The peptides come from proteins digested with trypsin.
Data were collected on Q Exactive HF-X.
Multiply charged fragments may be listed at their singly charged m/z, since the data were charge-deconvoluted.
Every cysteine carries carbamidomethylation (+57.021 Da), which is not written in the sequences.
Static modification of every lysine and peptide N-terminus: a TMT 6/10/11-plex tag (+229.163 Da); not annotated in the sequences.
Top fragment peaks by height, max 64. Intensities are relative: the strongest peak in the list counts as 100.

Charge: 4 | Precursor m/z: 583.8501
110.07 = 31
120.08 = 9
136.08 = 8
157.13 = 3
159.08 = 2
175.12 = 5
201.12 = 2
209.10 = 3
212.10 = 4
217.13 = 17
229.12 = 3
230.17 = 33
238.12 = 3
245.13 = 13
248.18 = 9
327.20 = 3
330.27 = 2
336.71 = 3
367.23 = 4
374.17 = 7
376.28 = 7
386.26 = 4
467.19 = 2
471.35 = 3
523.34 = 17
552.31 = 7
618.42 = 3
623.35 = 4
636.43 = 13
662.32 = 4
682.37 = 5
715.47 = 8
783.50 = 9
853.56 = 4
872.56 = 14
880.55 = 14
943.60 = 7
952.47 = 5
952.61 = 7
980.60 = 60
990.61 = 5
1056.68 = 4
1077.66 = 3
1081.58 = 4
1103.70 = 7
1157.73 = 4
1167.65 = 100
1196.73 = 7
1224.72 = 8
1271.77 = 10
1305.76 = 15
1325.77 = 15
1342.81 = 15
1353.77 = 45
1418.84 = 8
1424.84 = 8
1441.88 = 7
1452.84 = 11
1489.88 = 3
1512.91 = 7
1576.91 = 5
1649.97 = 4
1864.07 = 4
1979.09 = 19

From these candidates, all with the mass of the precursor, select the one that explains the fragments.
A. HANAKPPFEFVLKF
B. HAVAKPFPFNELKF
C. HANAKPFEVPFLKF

Answer: C (HANAKPFEVPFLKF). b and y ions matched to peaks: 7 for A, 3 for B and 12 for C.

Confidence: firm
Peak annotations:
110.07	H immonium
120.08	F immonium
230.17	tag ion
367.23	b1
374.17	int. PFE
523.34	y2
552.31	b3
618.42	y3-H2O
623.35	b4
636.43	y3
715.47	int. PFLK
783.50	y4
880.55	y5
952.61	a5
980.60	b5
1077.66	b6
1196.73	a7
1224.72	b7
1325.77	a8
1353.77	b8
1424.84	a9
1452.84	b9